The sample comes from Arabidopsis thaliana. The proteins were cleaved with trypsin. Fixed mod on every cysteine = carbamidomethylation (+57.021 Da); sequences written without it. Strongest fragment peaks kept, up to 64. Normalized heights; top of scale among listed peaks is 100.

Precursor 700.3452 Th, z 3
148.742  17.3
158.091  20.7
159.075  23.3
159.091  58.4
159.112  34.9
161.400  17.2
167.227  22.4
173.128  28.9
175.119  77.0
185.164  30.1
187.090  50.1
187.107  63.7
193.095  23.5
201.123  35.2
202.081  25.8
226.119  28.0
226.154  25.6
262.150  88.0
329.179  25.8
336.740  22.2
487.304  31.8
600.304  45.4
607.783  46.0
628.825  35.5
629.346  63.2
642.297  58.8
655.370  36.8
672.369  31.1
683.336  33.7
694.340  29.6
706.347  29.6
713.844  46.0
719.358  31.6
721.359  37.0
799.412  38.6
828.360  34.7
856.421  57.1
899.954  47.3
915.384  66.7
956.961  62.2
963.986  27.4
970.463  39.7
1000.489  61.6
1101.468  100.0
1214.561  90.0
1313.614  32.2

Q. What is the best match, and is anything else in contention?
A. VSGGSDGLLVLWSADHGADSR (very strong)

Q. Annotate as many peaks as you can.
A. 158.091 = y1-NH3, 159.075 = internal SA, 159.091 = immonium W, 159.112 = a2, 175.119 = y1, 187.107 = b2, 202.081 = internal SGG, 226.119 = b3-H2O, 262.150 = y2, 607.783 = y11++, 642.297 = y6, 694.340 = precursor-H2O+++, 713.844 = y13++, 828.360 = y8, 856.421 = y16++, 899.954 = y17++, 915.384 = y9, 956.961 = y19++, 1000.489 = y20++, 1101.468 = y10, 1214.561 = y11, 1313.614 = y12

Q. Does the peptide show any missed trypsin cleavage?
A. No, none.

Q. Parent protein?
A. Transducin/WD40 repeat-like superfamily protein (TWD40-2, F4KIH8), residues 231 to 251 (not unique: other genes encoding it, 4).

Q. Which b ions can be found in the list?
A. b2.

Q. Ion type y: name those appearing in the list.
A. y1, y2, y6, y8, y9, y10, y11, y12, y13, y16, y17, y19 and y20.